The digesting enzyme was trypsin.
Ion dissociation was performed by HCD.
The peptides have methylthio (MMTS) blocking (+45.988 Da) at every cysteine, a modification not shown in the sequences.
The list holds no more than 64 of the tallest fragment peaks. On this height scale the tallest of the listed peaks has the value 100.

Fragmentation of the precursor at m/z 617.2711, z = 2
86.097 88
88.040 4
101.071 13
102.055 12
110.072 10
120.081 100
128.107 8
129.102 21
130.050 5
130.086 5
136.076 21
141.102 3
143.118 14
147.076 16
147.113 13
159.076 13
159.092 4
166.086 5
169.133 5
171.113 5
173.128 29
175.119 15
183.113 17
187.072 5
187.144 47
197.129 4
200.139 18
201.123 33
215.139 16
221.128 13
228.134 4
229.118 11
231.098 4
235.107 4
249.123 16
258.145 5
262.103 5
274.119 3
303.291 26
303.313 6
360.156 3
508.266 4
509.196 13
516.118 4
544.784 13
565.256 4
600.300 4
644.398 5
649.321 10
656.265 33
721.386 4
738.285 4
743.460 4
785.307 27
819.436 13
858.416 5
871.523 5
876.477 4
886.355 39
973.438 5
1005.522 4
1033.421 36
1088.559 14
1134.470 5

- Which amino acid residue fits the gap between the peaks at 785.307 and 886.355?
  The spacing comes out at 101.048. That corresponds to threonine (T), residue mass 101.048.

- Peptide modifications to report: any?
  None to report.

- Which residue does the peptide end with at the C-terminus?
  Arginine, symbol R.

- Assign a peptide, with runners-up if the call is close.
  VTFTEFCQGR (prob. 99%)

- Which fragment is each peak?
  175.119 = y1 +R, 509.196 = y4 +CQG, 656.265 = y5 +F, 785.307 = y6 +E, 886.355 = y7 +T, 1033.421 = y8 +F, 1134.470 = y9 +T, 201.123 = b2 +VT, 183.113 = b2-H2O, 173.128 = a2, 101.071 = imm. Q, 102.055 = imm. E, 120.081 = imm. F

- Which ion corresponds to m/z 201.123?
  That peak, m/z 201.123, is b2: the first 2 residues (VT), charge 1+.

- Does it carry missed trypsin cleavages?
  No site was missed.

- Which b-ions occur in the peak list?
  b2.

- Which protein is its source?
  RNA N(6)-adenosine-methyltransferase METTL16 (Mettl16, Q9CQG2), residues 270 to 279.